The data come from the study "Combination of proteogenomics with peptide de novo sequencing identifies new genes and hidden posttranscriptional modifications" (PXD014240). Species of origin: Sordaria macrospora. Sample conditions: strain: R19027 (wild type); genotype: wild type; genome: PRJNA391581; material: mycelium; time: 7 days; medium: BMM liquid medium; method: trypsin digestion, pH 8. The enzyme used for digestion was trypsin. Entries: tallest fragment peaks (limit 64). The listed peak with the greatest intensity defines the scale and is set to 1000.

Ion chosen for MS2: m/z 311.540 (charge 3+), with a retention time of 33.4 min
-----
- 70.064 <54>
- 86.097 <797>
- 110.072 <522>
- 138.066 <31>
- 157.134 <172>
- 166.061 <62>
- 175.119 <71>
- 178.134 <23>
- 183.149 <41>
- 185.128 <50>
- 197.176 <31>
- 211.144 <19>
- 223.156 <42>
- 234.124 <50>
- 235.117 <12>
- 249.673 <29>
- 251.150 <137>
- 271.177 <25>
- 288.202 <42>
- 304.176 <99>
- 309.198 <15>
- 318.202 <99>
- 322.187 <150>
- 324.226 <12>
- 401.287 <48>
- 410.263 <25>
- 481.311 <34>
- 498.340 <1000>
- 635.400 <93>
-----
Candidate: LALHPILR 0.99
Molecular formula: C44H77N13O9
Calculated monoisotopic mass: 931.5967 Da
Intensity explained: 92%
Bonds covered: 7 of 7
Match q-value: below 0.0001
Protein's organism: Sordaria macrospora
Precursor neutral mass: 931.598 Da
Residues the ladder does not order: none
Peak identities: y4+ 498.340; Imm-L/I 86.097; Imm-H 110.072; a2+ 157.134; internal-ALH 322.187; internal-LH 251.150; y5++ 318.202; y5+ 635.400; y1+ 175.119; Imm-P 70.064; b2+ 185.128; y3+ 401.287; internal-LH-CO 223.156; y2+ 288.202; internal-PI-CO 183.149; y4-NH3+ 481.311; y4++ 249.673; y2-NH3+ 271.177; y7++ 410.263; internal-PI 211.144; internal-PIL 324.226; internal-HP 235.117